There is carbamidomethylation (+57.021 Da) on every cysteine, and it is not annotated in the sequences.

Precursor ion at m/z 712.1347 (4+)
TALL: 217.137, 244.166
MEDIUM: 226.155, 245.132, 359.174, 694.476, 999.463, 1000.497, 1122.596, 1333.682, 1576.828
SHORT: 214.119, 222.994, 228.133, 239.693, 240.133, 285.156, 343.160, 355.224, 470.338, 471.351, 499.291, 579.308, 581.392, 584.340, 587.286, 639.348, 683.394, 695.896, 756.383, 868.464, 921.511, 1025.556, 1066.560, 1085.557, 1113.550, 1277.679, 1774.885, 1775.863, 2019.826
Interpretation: MINVEKIQEAIGELSNTAYRDLIPK, probability 0.90
PTMs: none
Chemical formula: C125H209N33O40S
Calculated mass: 2844.5055 Da
Precursor error: +1.5 ppm
Share of listed intensity explained: 70%
Backbone bonds with an ion: 9 of 24
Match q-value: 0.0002
From protein: Archaeal A1A0-type ATP synthase, subunit C (atpC, A0A060HTY0)
Position in protein: 252-276
Assigned peaks: {"214.119": "internal NV", "217.137": "a2", "226.155": "y2-H2O", "228.133": "internal IN", "244.166": "y2", "245.132": "b2", "343.160": "internal NVE", "359.174": "b3", "470.338": "y4", "499.291": "internal EKIQ", "587.286": "b5", "639.348": "y11²⁺", "695.896": "y12²⁺", "1085.557": "b9", "1277.679": "y11", "1576.828": "y14"}

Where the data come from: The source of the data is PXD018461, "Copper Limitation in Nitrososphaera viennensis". Taxon: Nitrososphaera viennensis EN76. Sample details: strain: EN76; material: cells; treatment: copper limitation (TETA chelator); time: 13 days; extract: TRIzol protein extract. The digesting enzyme was trypsin. These spectra were measured on Q Exactive Plus. Charge deconvolution was applied to those fragments whose charge was readable.